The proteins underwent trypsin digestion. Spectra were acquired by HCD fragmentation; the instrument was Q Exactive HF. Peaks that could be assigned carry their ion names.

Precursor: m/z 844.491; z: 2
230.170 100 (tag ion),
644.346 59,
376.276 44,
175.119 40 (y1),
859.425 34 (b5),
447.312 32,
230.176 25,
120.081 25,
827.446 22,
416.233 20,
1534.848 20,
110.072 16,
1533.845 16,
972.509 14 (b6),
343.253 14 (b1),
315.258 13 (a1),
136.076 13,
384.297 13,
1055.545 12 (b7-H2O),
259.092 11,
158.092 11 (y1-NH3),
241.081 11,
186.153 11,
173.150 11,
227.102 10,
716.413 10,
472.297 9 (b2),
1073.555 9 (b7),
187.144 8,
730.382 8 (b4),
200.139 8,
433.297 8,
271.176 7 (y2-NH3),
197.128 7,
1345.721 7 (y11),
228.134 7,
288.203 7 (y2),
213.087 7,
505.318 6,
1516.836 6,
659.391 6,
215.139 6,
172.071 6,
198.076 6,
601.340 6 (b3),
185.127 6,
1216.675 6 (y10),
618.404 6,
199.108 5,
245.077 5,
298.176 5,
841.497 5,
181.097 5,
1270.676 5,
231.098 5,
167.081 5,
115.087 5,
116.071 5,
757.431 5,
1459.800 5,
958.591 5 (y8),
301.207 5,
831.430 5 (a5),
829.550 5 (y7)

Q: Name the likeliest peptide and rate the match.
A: [TMT6plex]-IEEEELTLTILR, 99%